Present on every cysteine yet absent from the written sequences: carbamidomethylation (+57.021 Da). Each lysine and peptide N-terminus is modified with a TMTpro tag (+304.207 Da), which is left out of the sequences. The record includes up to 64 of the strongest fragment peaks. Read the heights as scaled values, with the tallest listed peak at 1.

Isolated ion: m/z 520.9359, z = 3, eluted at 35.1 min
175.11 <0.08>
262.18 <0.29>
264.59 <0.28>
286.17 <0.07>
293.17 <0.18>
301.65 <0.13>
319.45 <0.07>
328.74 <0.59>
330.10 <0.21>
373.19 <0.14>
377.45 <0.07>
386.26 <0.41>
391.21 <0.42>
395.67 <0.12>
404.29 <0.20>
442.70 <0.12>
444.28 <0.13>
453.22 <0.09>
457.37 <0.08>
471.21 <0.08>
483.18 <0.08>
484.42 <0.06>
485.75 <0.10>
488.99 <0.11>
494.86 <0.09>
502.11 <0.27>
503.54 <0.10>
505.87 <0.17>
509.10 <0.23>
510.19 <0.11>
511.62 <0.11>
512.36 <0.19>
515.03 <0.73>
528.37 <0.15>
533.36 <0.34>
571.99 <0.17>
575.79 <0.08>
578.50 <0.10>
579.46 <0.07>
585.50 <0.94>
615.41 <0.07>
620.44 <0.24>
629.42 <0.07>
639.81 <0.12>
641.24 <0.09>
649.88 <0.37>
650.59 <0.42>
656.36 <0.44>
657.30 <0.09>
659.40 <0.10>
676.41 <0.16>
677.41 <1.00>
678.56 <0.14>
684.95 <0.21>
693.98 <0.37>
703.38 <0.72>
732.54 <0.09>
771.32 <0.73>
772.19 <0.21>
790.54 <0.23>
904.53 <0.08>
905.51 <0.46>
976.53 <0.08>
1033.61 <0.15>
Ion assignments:
y1 +R	175.11
y3 +SE	391.21
y4 +H	528.37
y5++ +G	293.17
y6 +A	656.36
y6++	328.74
y7 +D	771.32
y7++	386.26
y8++ +L	442.70
y9++ +G	471.21
b1 +V	404.29
b2 +Q[Deamidated]	533.36
b4 +SG	677.41
b5 +L	790.54
b6 +D	905.51
b6++	453.22
b7 +A	976.53
b7++	488.99
b8 +G	1033.61
b10++ +HS	629.42
b11++ +E	693.98
y2-H2O	286.17
y3-H2O	373.19
y7-H2O++	377.45
b4-H2O	659.40
b6-H2O++	444.28
b11-H2O++	684.95
y5 or b9++	585.50
b3 or b10-H2O++	620.44
y6 M+1	657.30
b4 M+1	678.56
y7 M+1	772.19
Sequence: VQ[Deamidated]SGLDAGHSER (confidence 0.99)
Mods: deamidation on Q2
Matched intensity: 59%
Cleavages seen: 11 of 11
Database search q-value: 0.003
Species: Mus musculus
Residues the ladder does not order: none

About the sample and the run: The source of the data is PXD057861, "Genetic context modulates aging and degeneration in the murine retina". The analysed material came from Mus musculus. Sample conditions: material: retina; mixed conditions: nine mouse strains at 4, 12 and 18 months, both sexes, plus pooled carrier channel. Enzyme: trypsin. Fragmentation by CID; spectra measured on Orbitrap Eclipse. Fragment tolerance: 0.5 m/z.